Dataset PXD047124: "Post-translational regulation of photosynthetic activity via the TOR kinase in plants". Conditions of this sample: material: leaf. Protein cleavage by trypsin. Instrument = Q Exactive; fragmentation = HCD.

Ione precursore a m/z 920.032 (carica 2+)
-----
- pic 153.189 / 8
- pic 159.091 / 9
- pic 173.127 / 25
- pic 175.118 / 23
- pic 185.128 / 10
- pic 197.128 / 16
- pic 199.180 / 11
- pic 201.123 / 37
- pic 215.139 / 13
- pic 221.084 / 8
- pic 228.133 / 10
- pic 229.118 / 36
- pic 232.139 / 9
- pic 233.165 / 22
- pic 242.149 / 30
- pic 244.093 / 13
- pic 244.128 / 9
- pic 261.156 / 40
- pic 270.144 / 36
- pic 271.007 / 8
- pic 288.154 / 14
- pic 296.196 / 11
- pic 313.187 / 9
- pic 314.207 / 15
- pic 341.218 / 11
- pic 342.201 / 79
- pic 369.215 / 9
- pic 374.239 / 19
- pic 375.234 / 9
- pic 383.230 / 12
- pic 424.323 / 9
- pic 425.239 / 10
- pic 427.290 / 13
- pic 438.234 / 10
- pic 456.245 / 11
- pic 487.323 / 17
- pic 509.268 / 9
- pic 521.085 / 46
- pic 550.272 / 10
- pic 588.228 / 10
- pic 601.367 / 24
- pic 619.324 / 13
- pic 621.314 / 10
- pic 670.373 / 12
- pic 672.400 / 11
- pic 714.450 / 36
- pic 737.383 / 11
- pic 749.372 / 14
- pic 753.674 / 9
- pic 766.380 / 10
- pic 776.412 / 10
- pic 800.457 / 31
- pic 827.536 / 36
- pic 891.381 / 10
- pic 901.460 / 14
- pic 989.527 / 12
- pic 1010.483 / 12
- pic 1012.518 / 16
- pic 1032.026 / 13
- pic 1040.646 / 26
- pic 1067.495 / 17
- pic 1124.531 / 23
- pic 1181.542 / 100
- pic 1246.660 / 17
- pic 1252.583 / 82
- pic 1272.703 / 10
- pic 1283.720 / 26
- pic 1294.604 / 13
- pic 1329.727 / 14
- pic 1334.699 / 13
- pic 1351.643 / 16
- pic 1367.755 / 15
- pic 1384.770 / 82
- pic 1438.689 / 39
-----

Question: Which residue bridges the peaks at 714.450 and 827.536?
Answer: The residue matching the gap of 113.086 is leucine or isoleucine (L/I), residue mass 113.084.

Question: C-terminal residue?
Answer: Residue: lysine (K).

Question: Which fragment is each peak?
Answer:
y2 +NK 261.156
y3 +I 374.239
y4 +L 487.323
y5 +N 601.367
y6 +L 714.450
y7 +I 827.536
y9 +NV 1040.646
y11 +NE 1283.720
y12 +T 1384.770
b2 +LD 229.118
b3 +L 342.201
b6 +ITN 670.373
b9 +ENV 1012.518
y2-NH3 244.128
y12-NH3 1367.755
a2 201.123
a3 314.207
int. ILN 341.218
int. ENVI 456.245

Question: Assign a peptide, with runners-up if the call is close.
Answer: LDLITNENVILNLINK (high)

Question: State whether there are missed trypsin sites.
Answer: Count: 0.

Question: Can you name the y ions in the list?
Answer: y2, y3, y4, y5, y6, y7, y9, y11 and y12.

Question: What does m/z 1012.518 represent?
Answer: At m/z 1012.518 the ion is b9, which denotes the first 9 residues (LDLITNENV), charge 1+.

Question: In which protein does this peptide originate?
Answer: L-ascorbate oxidase homolog (LOC104226777, A0A1U7WAX9, Nicotiana sylvestris), residues 61 to 76 (shared; other genes: 1).